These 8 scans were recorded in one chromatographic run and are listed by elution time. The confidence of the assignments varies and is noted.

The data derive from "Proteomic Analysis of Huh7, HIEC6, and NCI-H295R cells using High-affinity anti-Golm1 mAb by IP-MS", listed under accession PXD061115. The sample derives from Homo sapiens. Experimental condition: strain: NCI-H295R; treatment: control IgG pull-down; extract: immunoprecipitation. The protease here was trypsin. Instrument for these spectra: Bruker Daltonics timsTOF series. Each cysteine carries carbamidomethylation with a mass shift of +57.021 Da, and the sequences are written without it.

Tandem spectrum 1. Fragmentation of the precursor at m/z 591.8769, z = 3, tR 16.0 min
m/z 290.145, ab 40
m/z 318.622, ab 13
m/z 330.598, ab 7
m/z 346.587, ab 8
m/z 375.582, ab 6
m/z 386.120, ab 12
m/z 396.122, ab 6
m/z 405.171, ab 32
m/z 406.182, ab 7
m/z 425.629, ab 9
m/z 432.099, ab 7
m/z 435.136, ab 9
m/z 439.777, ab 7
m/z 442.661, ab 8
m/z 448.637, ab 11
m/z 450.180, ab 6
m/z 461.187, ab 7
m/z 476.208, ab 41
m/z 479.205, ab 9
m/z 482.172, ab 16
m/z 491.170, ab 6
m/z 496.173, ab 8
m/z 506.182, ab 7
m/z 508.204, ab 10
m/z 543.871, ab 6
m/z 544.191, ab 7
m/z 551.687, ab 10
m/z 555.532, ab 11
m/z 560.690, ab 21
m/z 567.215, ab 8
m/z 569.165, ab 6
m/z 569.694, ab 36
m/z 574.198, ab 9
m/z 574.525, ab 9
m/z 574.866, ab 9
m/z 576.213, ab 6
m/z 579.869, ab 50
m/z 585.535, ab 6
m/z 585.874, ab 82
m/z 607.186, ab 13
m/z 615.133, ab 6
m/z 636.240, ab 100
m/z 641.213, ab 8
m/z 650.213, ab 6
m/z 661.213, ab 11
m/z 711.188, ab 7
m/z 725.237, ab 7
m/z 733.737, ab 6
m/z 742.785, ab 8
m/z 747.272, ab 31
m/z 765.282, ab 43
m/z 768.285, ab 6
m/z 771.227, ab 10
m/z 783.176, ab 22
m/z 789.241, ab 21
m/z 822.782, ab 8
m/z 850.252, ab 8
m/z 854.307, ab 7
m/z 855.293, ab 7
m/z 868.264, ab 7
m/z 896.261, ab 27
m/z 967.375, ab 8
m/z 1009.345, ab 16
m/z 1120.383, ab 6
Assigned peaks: nothing assigned
Likeliest peptide: no peptide assigned

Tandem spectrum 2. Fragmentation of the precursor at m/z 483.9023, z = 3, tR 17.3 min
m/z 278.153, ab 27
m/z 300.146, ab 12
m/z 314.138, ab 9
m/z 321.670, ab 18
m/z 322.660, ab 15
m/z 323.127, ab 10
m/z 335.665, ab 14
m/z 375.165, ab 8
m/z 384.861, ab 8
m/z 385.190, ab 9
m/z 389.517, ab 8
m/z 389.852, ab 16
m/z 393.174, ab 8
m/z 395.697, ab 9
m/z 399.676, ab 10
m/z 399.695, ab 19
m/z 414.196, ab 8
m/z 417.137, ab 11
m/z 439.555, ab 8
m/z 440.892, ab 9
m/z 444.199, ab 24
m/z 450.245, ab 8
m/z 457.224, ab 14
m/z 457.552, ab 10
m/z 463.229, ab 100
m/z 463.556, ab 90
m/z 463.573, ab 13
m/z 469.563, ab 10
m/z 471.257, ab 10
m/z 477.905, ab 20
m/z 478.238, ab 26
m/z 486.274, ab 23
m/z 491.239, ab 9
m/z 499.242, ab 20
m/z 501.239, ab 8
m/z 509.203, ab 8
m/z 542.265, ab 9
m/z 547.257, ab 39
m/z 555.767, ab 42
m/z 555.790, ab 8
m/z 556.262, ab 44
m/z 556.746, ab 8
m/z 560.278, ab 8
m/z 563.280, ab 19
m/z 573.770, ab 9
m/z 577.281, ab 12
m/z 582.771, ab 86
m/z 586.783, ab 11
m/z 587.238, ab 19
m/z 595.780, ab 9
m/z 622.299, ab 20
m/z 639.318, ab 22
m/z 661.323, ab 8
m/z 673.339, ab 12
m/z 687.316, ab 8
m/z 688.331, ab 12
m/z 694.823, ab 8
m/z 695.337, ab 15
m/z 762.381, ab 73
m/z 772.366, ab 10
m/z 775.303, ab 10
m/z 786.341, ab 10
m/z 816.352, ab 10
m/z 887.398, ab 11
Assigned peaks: nothing assigned
Likeliest peptide: not identified

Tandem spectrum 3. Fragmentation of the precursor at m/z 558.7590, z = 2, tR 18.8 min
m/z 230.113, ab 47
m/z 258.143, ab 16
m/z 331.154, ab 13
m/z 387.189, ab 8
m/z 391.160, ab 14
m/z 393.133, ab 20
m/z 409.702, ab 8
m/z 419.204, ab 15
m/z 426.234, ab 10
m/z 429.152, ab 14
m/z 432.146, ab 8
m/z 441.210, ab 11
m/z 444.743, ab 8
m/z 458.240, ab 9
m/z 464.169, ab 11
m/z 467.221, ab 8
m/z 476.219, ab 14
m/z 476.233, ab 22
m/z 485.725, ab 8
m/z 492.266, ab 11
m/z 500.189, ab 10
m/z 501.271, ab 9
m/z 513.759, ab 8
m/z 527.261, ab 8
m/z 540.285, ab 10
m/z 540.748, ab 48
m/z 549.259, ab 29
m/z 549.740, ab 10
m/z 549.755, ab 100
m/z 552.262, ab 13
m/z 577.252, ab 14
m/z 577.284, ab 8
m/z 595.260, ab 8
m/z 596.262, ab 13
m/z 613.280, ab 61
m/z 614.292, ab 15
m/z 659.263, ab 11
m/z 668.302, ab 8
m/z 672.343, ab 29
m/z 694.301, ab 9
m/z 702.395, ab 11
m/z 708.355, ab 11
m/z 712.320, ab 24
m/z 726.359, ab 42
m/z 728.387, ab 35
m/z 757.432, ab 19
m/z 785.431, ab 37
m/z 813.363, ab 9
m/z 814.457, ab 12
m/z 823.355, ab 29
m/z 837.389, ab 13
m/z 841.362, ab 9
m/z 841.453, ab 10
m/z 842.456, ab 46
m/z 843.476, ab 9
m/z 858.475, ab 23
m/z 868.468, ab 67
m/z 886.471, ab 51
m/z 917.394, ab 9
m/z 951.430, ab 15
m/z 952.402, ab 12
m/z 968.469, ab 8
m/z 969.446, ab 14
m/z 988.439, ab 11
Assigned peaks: nothing assigned
Likeliest peptide: unassigned

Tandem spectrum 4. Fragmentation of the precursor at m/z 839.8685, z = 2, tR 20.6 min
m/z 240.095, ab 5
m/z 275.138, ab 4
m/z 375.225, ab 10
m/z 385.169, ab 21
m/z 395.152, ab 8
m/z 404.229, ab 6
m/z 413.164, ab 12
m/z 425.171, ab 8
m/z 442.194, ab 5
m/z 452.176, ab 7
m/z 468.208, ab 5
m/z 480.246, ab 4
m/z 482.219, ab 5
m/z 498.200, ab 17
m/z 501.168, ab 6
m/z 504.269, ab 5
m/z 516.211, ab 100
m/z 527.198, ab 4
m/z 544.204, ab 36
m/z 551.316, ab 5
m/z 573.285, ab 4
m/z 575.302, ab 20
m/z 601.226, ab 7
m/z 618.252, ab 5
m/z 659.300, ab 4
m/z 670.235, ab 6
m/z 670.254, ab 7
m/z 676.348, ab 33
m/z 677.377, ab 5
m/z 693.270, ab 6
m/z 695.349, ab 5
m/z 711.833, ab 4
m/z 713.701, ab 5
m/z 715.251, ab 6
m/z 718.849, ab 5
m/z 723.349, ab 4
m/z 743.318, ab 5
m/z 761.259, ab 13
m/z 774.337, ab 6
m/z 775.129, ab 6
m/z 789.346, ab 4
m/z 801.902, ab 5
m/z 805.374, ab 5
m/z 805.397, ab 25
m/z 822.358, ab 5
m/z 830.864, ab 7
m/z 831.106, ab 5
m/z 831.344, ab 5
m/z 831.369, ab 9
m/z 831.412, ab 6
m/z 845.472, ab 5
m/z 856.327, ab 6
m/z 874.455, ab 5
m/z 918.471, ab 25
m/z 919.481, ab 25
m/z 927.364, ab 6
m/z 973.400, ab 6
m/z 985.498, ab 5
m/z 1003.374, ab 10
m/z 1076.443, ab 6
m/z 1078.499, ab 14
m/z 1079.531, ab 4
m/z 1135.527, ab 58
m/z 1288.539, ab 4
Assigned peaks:
y3 +EVK	375.23
y4 +E	504.27
y5 +A	575.30
y6 +T	676.35
y7 +E	805.40
y8 +L	918.47
y9 +C	1078.50
y10 +G	1135.53
y14²⁺	774.34
b5	544.20
b6 +G	601.23
b7 +C	761.26
b9 +LE	1003.37
b8-H2O	856.33
a5	516.21
parent-H2O²⁺	830.86
parent-NH3²⁺	831.34
internal ED[-18.0106]SV	413.16
parent-H2O²⁺ M+1	831.37
y8 M+1	919.48
Likeliest peptide: MED[-18.0106]SVGCLETAEEVK, toss-up / MEDS[-18.0106]VGCLETAEEVK, long shot / ME[-18.0106]DSVGCLETAEEVK, long shot
The fragments leave the site open.

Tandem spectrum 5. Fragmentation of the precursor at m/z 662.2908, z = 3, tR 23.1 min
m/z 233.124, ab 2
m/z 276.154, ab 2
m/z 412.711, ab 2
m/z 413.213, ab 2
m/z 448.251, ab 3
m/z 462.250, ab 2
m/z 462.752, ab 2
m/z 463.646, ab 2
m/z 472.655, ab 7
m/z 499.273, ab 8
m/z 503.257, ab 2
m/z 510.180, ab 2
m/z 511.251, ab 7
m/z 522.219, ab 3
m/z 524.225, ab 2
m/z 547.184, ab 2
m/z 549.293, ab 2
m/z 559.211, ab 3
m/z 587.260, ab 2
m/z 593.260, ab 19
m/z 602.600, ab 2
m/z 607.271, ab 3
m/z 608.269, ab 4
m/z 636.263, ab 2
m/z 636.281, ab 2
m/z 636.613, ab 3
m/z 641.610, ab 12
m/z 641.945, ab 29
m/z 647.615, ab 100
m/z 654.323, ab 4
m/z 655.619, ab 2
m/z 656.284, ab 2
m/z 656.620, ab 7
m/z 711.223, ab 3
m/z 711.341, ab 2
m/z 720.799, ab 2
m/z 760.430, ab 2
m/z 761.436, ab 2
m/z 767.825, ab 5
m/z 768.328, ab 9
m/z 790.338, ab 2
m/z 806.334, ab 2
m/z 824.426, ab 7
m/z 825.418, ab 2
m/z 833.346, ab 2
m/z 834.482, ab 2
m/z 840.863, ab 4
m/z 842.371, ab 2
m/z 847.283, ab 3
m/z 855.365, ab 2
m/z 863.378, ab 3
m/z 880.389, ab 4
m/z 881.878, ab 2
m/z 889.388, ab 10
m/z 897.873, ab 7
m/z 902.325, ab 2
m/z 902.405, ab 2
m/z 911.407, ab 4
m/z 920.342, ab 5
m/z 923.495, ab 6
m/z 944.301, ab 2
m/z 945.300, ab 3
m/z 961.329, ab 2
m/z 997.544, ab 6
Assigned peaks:
y2 +EK	276.15
y4 +DM	522.22
y6 +WD[+23.9581]	847.28
y7 +N	961.33
y13²⁺	806.33
y15²⁺ +PI	911.41
b4	503.26
b8	923.50
b8²⁺	462.25
b14²⁺	855.37
y7-NH3	944.30
y7-NH3²⁺	472.66
y10-NH3²⁺	636.26
y15-H2O²⁺	902.41
b11-NH3²⁺	654.32
a2	233.12
parent-H2O³⁺	656.28
parent-NH3³⁺	656.62
b8²⁺ M+1	462.75
Likeliest peptide: YPIEHGIITNWDDMEK with an aluminium ion in place of three protons (+23.958 Da); the site is not settled, very likely

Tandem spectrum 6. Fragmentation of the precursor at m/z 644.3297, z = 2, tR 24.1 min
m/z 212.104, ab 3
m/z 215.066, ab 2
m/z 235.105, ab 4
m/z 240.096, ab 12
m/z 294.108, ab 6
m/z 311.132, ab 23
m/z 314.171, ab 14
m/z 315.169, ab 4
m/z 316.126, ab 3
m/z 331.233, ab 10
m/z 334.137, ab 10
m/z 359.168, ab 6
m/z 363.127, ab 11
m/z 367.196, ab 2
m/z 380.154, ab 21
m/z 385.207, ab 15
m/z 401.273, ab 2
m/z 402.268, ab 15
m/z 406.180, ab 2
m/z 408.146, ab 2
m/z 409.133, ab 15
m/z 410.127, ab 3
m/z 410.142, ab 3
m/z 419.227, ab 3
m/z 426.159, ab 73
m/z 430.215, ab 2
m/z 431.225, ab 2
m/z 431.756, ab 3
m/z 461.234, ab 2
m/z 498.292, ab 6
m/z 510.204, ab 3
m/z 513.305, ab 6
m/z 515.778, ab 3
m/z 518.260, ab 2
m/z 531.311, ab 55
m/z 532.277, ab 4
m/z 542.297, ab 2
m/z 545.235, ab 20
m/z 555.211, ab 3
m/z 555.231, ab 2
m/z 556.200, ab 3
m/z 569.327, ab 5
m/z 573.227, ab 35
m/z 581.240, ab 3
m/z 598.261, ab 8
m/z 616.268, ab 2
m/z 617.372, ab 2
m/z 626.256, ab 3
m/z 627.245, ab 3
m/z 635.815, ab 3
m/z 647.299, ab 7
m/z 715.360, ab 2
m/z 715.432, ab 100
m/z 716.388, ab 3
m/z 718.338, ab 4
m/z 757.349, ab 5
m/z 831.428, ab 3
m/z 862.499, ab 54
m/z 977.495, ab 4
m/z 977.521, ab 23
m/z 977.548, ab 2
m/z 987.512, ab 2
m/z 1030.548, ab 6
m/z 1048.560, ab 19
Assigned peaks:
y3 +LAK	331.23
y4 +A	402.27
y5 +E	531.31
y7 +AL	715.43
y8 +F	862.50
y8²⁺	431.76
y9 +D	977.52
y10 +A	1048.56
b2 +E[-18.0106]Q	240.10
b3 +A	311.13
b4 +D	426.16
b5 +F	573.23
b7 +AL	757.35
y5-H2O	513.31
y10-H2O	1030.55
y10-H2O²⁺	515.78
b3-NH3	294.11
b4-H2O	408.15
b4-NH3	409.13
b5-H2O	555.21
b5-NH3	556.20
b6-H2O	626.26
a2	212.10
a5	545.24
parent-NH3²⁺	635.82
internal ALE	314.17
internal ADF	334.14
internal ALEA	385.21
internal FALE	461.23
Likeliest peptide: E[-18.0106]QADFALEALAK, toss-up / E[-18.0106]QADFAIEALAK, toss-up
The I/L forms fit the peaks equally well.

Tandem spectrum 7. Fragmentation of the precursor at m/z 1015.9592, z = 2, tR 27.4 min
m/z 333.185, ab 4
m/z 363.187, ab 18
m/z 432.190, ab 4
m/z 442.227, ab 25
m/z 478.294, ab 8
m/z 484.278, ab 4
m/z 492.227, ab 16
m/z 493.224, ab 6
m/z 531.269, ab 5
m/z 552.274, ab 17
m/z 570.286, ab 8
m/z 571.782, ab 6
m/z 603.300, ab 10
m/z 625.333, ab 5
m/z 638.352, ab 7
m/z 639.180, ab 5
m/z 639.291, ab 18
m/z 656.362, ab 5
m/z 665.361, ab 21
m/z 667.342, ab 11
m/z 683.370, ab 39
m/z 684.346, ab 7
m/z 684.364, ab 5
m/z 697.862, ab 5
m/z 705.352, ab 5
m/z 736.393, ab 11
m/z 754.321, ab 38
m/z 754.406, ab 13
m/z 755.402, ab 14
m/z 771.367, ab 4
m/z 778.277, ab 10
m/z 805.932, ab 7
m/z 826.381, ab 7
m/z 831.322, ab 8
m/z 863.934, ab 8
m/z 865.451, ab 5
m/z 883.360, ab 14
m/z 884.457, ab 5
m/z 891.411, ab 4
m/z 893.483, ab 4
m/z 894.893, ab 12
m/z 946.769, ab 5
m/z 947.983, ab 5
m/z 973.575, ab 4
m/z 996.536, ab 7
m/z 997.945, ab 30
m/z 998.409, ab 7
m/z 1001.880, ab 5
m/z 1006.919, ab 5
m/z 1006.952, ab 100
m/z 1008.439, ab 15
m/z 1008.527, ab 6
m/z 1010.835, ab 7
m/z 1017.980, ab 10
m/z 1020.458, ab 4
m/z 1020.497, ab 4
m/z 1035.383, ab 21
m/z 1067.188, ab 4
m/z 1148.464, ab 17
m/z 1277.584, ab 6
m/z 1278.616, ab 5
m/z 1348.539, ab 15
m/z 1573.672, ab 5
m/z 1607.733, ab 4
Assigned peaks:
y3 +SEK	363.19
y4 +E	492.23
y5 +F	639.29
y6 +D	754.32
y8 +QE[+23.9581]	1035.38
y9 +L	1148.46
y11 +AE	1348.54
y15²⁺	894.89
b4	442.23
b5 +Q	570.29
b6 +I	683.37
b7 +A	754.41
b9 +EL	996.54
b11 +QE[+23.9581]	1277.58
b5-H2O	552.27
b6-H2O	665.36
b7-H2O	736.39
parent-H2O²⁺	1006.95
Likeliest peptide: ELQAQIAELQEDFESEK with an aluminium ion in place of three protons (+23.958 Da) (unlocalised), very likely

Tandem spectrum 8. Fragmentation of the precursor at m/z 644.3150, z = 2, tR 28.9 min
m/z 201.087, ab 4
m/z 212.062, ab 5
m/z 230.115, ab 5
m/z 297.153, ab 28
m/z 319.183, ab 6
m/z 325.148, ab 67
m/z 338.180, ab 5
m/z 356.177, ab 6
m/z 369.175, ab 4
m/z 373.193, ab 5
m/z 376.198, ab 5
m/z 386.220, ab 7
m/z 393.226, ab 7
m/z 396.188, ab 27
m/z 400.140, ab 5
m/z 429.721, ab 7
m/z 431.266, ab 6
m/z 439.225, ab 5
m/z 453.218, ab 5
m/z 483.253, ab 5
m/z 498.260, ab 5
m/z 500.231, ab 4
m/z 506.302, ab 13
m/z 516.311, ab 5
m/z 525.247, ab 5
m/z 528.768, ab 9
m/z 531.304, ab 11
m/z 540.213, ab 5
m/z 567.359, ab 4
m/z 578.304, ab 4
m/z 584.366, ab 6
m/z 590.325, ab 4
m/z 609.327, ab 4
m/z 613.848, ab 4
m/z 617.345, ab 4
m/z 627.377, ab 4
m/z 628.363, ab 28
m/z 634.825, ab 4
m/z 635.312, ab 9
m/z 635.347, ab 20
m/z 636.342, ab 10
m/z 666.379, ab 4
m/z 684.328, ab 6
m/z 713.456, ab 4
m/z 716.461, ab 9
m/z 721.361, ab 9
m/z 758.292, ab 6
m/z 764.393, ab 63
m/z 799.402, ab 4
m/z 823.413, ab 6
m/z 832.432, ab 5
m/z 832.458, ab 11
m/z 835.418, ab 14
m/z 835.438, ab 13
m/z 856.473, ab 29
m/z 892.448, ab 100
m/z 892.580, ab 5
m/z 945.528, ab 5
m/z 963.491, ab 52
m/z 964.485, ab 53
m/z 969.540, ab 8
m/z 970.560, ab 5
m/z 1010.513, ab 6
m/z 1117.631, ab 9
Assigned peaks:
y3 +FAR	393.23
y4 +L	506.30
y5 +E	635.35
y6 +E	764.39
y7 +A	835.44
y8 +G	892.45
y9 +A	963.49
b3 +N[-17.0265]NL	325.15
b4 +A	396.19
b5 +G	453.22
y3-NH3	376.20
y5-H2O	617.35
a3	297.15
parent-H2O²⁺	635.31
internal AE	201.09
y9 M+1	964.49
Likeliest peptide: N[-17.0265]NLAGAEELFAR, long shot / NN[-17.0265]LAGAEELFAR, long shot
The fragments leave the site open.